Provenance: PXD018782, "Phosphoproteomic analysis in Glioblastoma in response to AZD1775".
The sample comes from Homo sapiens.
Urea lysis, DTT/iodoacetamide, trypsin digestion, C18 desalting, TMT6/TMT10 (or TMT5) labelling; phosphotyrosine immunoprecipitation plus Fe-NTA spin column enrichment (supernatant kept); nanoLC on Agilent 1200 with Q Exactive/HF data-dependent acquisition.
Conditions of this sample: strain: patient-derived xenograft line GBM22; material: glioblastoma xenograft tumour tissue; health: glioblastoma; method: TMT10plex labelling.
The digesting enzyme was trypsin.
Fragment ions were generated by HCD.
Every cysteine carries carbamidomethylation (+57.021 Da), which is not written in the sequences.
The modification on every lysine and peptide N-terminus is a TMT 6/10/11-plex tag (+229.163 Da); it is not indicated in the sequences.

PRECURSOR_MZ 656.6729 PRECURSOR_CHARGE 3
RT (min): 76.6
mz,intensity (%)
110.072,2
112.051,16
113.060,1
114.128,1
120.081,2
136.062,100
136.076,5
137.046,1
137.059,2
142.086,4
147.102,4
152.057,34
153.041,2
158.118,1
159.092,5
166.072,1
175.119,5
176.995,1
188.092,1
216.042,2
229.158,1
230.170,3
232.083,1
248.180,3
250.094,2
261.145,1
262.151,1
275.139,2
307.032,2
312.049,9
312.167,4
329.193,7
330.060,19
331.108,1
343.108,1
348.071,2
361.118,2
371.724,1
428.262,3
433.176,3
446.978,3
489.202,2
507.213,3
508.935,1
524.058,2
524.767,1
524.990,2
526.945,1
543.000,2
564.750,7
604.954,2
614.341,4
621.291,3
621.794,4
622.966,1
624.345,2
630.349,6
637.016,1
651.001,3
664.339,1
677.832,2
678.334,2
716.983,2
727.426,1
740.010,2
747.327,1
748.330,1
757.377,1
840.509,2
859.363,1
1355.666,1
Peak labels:
  175.12 y1 +R
  329.19 y3 +PG
  428.26 y4 +V
  614.34 y5 +W
  727.43 y6 +L
  840.51 y7 +L
  229.16 b2^2 +AR
  564.75 b7^2
  621.29 b8^2 +L
  677.83 b9^2 +L
  312.17 y3-NH3
  136.08 Y immonium
  159.09 W immonium
  216.04 Y(ph) immonium
  230.17 intact tag
  621.79 b8^2+i
  678.33 b9^2+i
Candidate: ARPSEY(ph)DLLWVPGR, probability 0.99
PTMs: phosphorylation on Y6
Chemical formula: C84[13C]4H136N22[15N]O26P
Calculated monoisotopic mass: 1966.9869 Da
Mass error: +5.1 ppm
Protein match: Partitioning defective 3 homolog B (PARD3B, Q8TEW8)
Organism: Homo sapiens
Precursor neutral mass: 1966.997 Da
Order not shown by the fragments: A1-R2, P3-D7, P12-G13